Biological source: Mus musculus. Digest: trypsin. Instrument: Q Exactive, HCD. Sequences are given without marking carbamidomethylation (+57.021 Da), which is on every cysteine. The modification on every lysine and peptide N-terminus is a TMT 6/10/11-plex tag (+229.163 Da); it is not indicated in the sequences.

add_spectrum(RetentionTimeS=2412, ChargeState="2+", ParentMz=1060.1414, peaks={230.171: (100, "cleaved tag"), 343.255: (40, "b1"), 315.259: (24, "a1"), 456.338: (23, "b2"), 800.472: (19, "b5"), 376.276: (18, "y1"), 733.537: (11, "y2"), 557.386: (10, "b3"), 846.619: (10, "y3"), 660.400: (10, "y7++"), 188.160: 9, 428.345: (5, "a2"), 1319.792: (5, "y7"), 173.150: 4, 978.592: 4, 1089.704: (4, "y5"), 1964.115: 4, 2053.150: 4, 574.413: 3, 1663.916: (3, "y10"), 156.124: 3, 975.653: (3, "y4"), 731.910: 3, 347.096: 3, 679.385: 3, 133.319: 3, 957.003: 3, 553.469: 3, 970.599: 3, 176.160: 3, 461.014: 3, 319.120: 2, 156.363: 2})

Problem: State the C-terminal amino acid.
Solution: That is lysine (K).

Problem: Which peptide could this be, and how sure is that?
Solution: LITQDTENELKK (confidence 90%)

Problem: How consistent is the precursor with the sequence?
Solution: Against the calculated m/z of 1060.1325, the error is +8.4 ppm.

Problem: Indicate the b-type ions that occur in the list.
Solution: b1, b2, b3 and b5.